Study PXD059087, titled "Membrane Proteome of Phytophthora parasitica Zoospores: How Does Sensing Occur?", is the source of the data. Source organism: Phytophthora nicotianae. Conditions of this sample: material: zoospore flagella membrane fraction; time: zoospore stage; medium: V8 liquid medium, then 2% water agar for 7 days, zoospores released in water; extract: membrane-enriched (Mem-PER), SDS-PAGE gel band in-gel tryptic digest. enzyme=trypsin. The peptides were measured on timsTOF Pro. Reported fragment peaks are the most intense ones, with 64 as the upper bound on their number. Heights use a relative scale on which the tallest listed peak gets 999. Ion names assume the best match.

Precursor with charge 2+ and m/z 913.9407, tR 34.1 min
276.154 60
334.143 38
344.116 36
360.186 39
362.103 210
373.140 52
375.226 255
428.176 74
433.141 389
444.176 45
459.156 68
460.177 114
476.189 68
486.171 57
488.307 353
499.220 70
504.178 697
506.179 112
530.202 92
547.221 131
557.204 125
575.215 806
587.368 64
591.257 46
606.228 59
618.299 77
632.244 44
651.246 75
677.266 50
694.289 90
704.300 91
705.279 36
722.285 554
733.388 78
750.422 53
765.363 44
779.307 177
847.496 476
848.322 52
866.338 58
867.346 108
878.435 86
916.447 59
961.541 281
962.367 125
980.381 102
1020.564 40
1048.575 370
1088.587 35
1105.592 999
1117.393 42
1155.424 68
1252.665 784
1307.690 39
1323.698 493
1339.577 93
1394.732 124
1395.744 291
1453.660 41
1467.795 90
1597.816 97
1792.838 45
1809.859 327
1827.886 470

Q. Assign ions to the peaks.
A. y2 (276.154); b3 (362.103); y3 (375.226); b4 (433.141); b5-H2O (486.171); y4 (488.307); b5 (504.178); a6 (547.221); b6-H2O (557.204); b6 (575.215); a7 (694.289); b7 (722.285); y14²⁺ (733.388); b8 (779.307); y7 (847.496); b9-H2O (848.322); b9 (866.338); y8 (961.541); b10-H2O (962.367); b10 (980.381); y9 (1048.575); y10 (1105.592); y11 (1252.665); y12 (1323.698); b13 (1339.577); y13 (1394.732)

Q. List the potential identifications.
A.
1) DDMAAAFGSNPYVIVEK 99%

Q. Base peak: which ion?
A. m/z 1105.592 is labelled y10, which refers to the last 10 residues (GSNPYVIVEK), charge 1+.